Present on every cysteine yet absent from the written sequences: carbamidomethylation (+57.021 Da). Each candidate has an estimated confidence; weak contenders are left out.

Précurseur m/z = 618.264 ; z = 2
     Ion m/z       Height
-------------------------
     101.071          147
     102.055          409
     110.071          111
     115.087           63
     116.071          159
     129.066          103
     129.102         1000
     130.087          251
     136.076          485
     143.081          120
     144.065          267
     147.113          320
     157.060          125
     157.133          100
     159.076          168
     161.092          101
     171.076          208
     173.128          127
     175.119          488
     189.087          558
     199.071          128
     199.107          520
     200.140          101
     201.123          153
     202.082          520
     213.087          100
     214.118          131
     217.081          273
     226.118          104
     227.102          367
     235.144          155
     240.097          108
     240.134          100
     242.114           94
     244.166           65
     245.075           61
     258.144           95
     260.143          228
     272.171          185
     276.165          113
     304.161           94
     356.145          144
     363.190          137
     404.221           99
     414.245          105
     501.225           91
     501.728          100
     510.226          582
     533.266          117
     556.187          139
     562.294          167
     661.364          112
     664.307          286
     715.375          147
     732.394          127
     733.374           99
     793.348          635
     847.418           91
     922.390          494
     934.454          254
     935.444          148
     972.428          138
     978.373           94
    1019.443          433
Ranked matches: {"DTPQ(+0.98)EMEQTR": "99%"}
Elemental formula: C48H78N14O22S | Share of listed intensity explained: 37% | Bond coverage: 8 of 9 | Residues the ladder does not order: D1-T2
Fragment matches: y1 175.119 | y2 276.165 | y3 404.221 | y4 533.266 | y5 664.307 | y6 793.348 | y7 922.390 | y8 1019.443 | y8^2 510.226 | b2 217.081 | y8-H2O^2 501.225 | b2-H2O 199.071 | a2 189.087 | int(PQ(+0.98)E) 356.145 | immonium Q 101.071 | immonium E 102.055 | y8-H2O^2 isotope 501.728

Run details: Sample origin: Homo sapiens. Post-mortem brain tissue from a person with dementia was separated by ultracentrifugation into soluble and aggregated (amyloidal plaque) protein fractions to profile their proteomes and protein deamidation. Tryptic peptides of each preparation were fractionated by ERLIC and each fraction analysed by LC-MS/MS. Experimental condition: run type: fraction series; material: post-mortem brain tissue; clinical group: dementia; fraction: ERLIC fraction 13. Proteolysis was carried out with trypsin. Spectra were acquired by HCD fragmentation.